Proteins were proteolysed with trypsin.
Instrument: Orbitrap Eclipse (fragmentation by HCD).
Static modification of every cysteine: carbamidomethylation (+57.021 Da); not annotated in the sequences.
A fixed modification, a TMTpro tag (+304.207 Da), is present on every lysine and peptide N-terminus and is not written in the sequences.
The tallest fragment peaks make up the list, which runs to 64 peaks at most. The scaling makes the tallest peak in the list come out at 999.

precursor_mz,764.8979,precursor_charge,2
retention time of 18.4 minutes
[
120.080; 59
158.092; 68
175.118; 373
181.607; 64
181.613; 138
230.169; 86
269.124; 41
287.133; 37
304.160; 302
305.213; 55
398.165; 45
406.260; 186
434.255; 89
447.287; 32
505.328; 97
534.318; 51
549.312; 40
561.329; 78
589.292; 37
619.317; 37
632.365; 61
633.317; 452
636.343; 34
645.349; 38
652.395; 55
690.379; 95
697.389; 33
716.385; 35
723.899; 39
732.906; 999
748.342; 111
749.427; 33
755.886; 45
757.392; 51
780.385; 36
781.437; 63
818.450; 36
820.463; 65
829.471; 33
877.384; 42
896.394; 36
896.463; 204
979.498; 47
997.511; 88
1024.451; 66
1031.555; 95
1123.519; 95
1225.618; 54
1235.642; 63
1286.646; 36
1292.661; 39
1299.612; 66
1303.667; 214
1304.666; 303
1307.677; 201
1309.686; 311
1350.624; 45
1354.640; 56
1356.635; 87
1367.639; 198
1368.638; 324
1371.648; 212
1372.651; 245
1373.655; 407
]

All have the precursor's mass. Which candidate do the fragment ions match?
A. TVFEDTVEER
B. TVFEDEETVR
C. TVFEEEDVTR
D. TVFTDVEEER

Candidate A.

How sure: 90%
Peak annotations: 175.118 is y1, 304.160 is y2, 633.317 is y5, 748.342 is y6, 877.384 is y7, 1024.451 is y8, 1123.519 is y9, 406.260 is b1, 505.328 is b2, 652.395 is b3, 781.437 is b4, 896.463 is b5, 997.511 is b6, 1225.618 is b8, 158.092 is y1-NH3, 287.133 is y2-NH3, 979.498 is b6-H2O, 755.886 is p-H2O++, 120.080 is imm F, 305.213 is tag ion
Likely also present: EQM[+15.9949]AISGGFIR (2+, m/z 764.91): 549.312 is y5, 636.343 is y6, 749.427 is y7, 780.385 is b4, 820.463 is y8